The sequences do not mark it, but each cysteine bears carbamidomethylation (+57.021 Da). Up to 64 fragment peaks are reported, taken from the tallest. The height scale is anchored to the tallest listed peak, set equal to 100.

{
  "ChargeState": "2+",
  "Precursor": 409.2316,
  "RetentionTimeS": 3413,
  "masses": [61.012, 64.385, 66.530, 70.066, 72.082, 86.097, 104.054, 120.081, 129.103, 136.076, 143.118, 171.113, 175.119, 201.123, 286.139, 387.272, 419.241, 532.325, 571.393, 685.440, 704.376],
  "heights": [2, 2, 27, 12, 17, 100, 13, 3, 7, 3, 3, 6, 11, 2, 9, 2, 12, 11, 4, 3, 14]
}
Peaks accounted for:
* 70.066 = immonium P
* 86.097 = immonium L/I
* 120.081 = immonium F
* 143.118 = a2
* 171.113 = b2
* 175.119 = y1
* 286.139 = b3
* 419.241 = y3
* 532.325 = y4
* 704.376 = y6
Leading candidate: IGDLPFR (very strong, 99%)
PTMs: none | Mass error: -0.9 ppm | Backbone bonds with an ion: 5 of 6 | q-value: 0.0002 | Precursor neutral mass: 816.449 Da

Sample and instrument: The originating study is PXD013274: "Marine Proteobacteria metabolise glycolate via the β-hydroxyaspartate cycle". Sample from Paracoccus denitrificans PD1222. Recorded for this sample: strain: PD1222; material: cells; time: mid-exponential phase; extract: SDS lysate, tryptic peptides (SP3). Enzyme: trypsin. Note that the instrument was Q Exactive.